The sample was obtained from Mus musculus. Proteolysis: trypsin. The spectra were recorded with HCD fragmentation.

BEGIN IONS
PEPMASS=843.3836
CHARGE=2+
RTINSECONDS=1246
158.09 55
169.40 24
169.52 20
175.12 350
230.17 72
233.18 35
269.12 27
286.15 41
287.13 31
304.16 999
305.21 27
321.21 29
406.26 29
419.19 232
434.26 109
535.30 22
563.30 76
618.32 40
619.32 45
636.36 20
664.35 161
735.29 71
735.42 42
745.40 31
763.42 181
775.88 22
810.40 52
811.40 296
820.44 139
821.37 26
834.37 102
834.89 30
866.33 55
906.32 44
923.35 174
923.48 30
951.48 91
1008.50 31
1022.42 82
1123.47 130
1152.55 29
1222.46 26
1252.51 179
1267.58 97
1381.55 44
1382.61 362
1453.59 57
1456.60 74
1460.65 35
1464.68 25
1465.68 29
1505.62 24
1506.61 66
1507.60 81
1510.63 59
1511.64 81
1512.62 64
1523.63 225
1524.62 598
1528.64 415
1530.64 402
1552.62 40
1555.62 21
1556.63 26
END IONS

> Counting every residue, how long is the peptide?
The peptide is 13 residues long.

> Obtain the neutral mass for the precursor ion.
(m/z − 1.00728) × 2 = 1684.753 Da.

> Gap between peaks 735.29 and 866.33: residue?
The match is methionine (M): gap 131.04, residue mass 131.04.

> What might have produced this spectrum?
[TMTpro]-EETVGMGGSDDER 0.99

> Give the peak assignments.
y1-NH3 at 158.09; y1 at 175.12; y2-H2O at 286.15; y2-NH3 at 287.13; y2 at 304.16; intact tag at 305.21; a1 at 406.26; y3 at 419.19; b1 at 434.26; a2 at 535.30; b2 at 563.30; a3 at 636.36; b3 at 664.35; y7 at 735.29; a4 at 735.42; b4-H2O at 745.40; b4 at 763.42; b5 at 820.44; prec-H2O 2+ at 834.37; y8 at 866.33; y9-NH3 at 906.32; y9 at 923.35; a6 at 923.48; b6 at 951.48; b7 at 1008.50; y10 at 1022.42; y11 at 1123.47; b9 at 1152.55; y12 at 1252.51; b10 at 1267.58; b11 at 1382.61; b12 at 1511.64

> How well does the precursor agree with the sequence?
The calculated m/z comes out at 843.3840, for an error of -0.5 ppm.